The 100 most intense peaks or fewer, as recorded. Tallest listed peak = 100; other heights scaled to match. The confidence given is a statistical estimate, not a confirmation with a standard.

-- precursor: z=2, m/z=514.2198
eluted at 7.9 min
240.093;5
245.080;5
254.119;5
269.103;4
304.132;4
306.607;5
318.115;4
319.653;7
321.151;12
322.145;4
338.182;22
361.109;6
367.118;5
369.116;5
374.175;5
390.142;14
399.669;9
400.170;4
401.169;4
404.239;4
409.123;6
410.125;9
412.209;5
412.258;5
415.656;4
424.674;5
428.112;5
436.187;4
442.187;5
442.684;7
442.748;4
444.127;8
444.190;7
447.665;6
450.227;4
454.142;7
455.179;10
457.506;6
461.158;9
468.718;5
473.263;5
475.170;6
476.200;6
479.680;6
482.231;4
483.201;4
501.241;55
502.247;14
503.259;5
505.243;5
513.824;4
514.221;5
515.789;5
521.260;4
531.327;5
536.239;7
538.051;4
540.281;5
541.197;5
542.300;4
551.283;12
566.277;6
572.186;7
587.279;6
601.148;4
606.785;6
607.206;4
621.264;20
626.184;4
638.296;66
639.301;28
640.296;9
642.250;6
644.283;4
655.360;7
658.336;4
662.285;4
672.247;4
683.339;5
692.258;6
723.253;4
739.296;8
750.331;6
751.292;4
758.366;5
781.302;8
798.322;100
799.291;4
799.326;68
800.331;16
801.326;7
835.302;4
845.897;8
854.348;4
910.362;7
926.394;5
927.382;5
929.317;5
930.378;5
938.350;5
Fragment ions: 338.18 y_2+; 501.24 y_3+; 638.30 y_4+; 319.65 y_4++; 798.32 y_5+; 399.67 y_5++; 926.39 y_6+; 390.14 b_3+; 321.15 y_2-NH3+; 621.26 y_4-NH3+; 781.30 y_5-NH3+; 455.18 y_6-NH3++; 672.25 b_5-H2O+; 835.30 b_6-H2O+; 514.22 precursor++; 461.16 int. C(cam)HY; 400.17 y_5++ iso1; 502.25 y_3+ iso1; 639.30 y_4+ iso1; 799.33 y_5+ iso1; 800.33 y_5+ iso2
Best hit: TQC(cam)HYYR (prob. 95%)
PTMs: carbamidomethylation on C3 | Formula: C44H62N14O13S | Mass error: -8.9 ppm | Matched intensity: 53% | Bond coverage: 5 of 6 | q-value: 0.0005 | Neutral mass: 1026.425 Da | Order taken from the database: Y6-R7

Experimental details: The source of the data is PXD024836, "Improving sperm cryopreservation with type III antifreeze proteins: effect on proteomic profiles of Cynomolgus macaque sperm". The sample: organism: Macaca fascicularis; material: sperm. Protein digestion was performed with trypsin. Instrument used: timsTOF Pro.